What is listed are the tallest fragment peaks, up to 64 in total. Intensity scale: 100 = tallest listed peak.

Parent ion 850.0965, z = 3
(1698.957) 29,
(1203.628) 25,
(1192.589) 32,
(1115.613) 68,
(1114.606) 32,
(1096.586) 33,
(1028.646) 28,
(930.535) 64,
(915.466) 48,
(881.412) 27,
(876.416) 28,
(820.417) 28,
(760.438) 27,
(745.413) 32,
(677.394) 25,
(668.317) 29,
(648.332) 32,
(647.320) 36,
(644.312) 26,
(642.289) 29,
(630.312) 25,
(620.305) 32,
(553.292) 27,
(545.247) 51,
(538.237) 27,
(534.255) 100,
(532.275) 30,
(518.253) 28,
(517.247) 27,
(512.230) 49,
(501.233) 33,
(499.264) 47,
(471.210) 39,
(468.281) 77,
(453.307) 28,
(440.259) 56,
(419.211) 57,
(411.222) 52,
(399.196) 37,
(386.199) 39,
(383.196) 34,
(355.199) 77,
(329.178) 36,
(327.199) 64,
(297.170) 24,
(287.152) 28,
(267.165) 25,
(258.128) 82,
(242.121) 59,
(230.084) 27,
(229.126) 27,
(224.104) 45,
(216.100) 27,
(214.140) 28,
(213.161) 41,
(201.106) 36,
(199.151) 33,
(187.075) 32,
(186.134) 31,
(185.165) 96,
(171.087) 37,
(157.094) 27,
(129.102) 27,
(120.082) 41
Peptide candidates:
  KGDNAPM(+15.99)SQISLVLEETVSAEASR (prob. 60%)
  TNTPEERRPIAEAVSMPHEEVR (prob. 5%)
Observed mass: 2547.268 Da
Identified fragments, assuming the first: 258.128 (y(5)-H2O^2+), 620.305 (y(6)), 820.417 (y(8)), 881.412 (b(9)-CH4SO), 915.466 (b(17)^2+)

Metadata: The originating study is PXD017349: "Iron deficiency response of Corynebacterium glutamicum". Source organism: Corynebacterium glutamicum ATCC 13032. Cells disrupted by bead beating; soluble proteins digested in solution with trypsin; ultrafiltered through a 10 kDa filter; nanoLC-MS/MS shotgun (DDA) and SWATH-MS on a TripleTOF 6600. Recorded for this sample: strain: ATCC 13032; genotype: wild type; material: cells; medium: glucose minimal medium; time: late exponential phase; treatment: regular iron; dose: 36 µM iron. The peptides come from proteins digested with trypsin. Instrument | TripleTOF 6600.